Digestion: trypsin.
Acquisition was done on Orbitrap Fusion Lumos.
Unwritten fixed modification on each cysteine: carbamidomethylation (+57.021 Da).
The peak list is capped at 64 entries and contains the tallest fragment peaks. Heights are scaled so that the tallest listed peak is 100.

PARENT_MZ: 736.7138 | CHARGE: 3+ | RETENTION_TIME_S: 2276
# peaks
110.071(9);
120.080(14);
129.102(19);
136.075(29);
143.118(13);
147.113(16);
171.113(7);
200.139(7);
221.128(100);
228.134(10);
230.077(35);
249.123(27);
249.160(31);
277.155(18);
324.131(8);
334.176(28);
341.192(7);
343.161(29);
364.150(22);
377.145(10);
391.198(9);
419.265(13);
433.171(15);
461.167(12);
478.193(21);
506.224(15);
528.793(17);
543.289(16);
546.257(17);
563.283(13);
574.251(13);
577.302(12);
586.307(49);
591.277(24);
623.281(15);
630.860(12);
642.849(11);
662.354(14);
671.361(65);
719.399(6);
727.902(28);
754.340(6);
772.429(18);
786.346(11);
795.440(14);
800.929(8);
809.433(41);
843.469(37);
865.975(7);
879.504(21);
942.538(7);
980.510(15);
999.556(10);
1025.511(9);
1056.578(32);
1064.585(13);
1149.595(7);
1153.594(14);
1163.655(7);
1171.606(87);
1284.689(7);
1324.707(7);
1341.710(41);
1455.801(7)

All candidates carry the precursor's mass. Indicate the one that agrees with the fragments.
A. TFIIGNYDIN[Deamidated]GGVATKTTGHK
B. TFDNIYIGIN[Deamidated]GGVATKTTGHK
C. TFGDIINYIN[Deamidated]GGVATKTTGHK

B

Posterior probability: 0.99
Peaks accounted for: 110.071 (immonium H); 120.080 (immonium F); 129.102 (y1-H2O+); 136.075 (immonium Y); 143.118 (int IG-CO); 147.113 (y1+); 171.113 (int IG); 200.139 (int NI-CO); 221.128 (a2+); 228.134 (int NI); 230.077 (int DN); 249.123 (b2+); 249.160 (int IY-CO); 277.155 (int IY); 334.176 (int YIG); 341.192 (y3+); 343.161 (int DNI); 364.150 (b3+); 377.145 (int FDN); 391.198 (int NIY); 461.167 (b4-NH3+); 478.193 (b4+); 506.224 (int DNIY); 528.793 (y11++); 543.289 (y5+); 563.283 (a5+); 574.251 (b5-NH3+); 577.302 (y12-H2O++); 586.307 (y12++); 591.277 (b5+); 642.849 (y13++); 662.354 (y14-H2O++); 671.361 (y14++); 727.902 (y15++); 754.340 (b6+); 772.429 (y7+); 809.433 (y16++); 843.469 (y8+); 865.975 (y17++); 942.538 (y9+); 980.510 (y19++); 999.556 (y10+); 1056.578 (y11+); 1153.594 (y12-H2O+); 1171.606 (y12+); 1284.689 (y13+); 1341.710 (y14+)